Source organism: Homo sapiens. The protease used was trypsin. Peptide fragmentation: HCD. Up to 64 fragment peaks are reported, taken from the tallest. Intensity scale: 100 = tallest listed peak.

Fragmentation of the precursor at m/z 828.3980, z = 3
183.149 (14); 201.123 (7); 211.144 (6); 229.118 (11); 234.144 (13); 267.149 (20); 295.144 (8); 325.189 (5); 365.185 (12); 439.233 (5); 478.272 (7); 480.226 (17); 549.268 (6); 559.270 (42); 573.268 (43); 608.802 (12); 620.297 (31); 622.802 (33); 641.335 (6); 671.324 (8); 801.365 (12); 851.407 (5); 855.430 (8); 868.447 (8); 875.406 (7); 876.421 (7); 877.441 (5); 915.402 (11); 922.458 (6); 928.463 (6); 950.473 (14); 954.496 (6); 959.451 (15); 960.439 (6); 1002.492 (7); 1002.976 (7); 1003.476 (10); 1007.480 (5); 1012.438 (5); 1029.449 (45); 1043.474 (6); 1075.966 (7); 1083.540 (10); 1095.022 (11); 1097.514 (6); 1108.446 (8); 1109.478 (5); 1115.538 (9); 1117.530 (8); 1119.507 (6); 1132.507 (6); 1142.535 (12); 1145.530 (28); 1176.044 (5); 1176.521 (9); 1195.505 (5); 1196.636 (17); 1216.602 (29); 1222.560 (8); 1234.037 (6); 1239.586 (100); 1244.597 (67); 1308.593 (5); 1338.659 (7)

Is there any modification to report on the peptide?
Yes. The peptide carries the following: carbamidomethylation on C15.

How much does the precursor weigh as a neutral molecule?
2482.172 Da, which is the difference m/z − 1.00728 multiplied by 3.

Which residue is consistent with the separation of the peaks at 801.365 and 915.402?
The match is asparagine (N): gap 114.037, residue mass 114.043.

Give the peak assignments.
234.144 = y2 +SK | 365.185 = y3 +M | 478.272 = y4 +L | 641.335 = y5 +Y | 801.365 = y6 +C[+57.0215] | 915.402 = y7 +N | 1029.449 = y8 +N | 1142.535 = y9 +I | 1239.586 = y10 +P | 620.297 = y10++ | 1338.659 = y11 +V | 1002.492 = y16++ | 1095.022 = y18++ +GQ | 295.144 = b2 +FF | 480.226 = b4 +GQ | 959.451 = b8 | 1145.530 = b9 +W | 573.268 = b9++ | 1244.597 = b10 +V | 622.802 = b10++ | 671.324 = b11++ +P | 1222.560 = y10-NH3 | 267.149 = a2 | 1117.530 = a9 | 1216.602 = a10 | 183.149 = int(PI-CO) | 211.144 = int(PI) | 325.189 = int(PIN) | 439.233 = int(PINN)

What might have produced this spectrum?
FFGQHDRAWVPINNC[+57.0215]YLMSK
ID confidence: 99%

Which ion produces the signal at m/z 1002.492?
m/z 1002.492 is due to y16++, that is, the last 16 residues (HDRAWVPINNCYLMSK), charge 2+.